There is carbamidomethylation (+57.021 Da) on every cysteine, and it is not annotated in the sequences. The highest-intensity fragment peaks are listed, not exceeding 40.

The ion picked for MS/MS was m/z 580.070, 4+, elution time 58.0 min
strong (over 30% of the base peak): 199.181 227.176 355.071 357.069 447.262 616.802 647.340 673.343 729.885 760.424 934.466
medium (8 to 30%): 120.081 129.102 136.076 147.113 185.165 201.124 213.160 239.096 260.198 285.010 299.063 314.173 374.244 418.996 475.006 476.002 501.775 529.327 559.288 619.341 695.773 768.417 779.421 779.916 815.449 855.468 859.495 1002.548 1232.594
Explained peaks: 120.081 is Imm-F; 129.102 is y1-H2O; 136.076 is Imm-Y; 147.113 is y1; 185.165 is IV-CO internal; 199.181 is LI-CO internal; 213.160 is IV internal; 227.176 is LI internal; 260.198 is y2; 314.173 is LAE internal; 447.262 is b3; 501.775 is y8++; 559.288 is y9++; 616.802 is y10++; 647.340 is b5; 673.343 is y11++; 729.885 is y12++; 760.424 is b6; 779.421 is y13++; 855.468 is y7; 859.495 is b7; 1002.548 is y8; 1232.594 is y10
Plausible peptides:
1. [Acetyl]-KYLAEIVLIDDFSNKEHLK (confidence 98%)
Molecular formula: C107H169N25O32 | Calculated mass: 2316.2365 Da | Intensity explained: 64% | Bond coverage: 11 of 18 | Taxon: Homo sapiens

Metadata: Taxon: Homo sapiens. The digest was prepared with trypsin. Fragmentation used: HCD.